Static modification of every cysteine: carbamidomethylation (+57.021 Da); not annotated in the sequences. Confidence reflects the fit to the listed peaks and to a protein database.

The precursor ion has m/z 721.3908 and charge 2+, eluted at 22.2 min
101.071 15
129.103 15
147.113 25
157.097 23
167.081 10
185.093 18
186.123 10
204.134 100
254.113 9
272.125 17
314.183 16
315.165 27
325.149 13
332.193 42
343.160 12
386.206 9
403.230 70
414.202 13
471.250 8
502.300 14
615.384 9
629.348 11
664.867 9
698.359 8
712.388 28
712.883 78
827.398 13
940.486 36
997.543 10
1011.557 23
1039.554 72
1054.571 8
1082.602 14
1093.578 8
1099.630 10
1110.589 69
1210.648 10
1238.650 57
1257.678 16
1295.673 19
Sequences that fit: {"(ac)-AASAAQRELVAQGK": "99%"}
Bonds covered: 12 of 13; Protein: Talin-1 (TLN1, Q9Y490); Species: Homo sapiens; Precursor neutral mass: 1440.767 Da
Fragment assignments: Q immonium (101.07); y1-H2O (129.10); y1 (147.11); a2 (157.10); b2-H2O (167.08); b2 (185.09); y2-H2O (186.12); y2 (204.13); b3-H2O (254.11); b3 (272.13); y3-H2O (314.18); y3-NH3 (315.17); b4-H2O (325.15); y3 (332.19); b4 (343.16); y4-NH3 (386.21); y4 (403.23); b5 (414.20); y5 (502.30); y6 (615.38); y12^2+ (629.35); y13^2+ (664.87); b7 (698.36); prec-H2O^2+ (712.39); prec-NH3^2+ (712.88); b8 (827.40); b9 (940.49); y9-NH3 (1011.56); b10 (1039.55); y10-NH3 (1082.60); y10 (1099.63); b11 (1110.59); a12 (1210.65); b12 (1238.65); b13 (1295.67)

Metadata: The biological source of the sample is Homo sapiens. Protein cleavage by trypsin. Method used for fragmentation: HCD.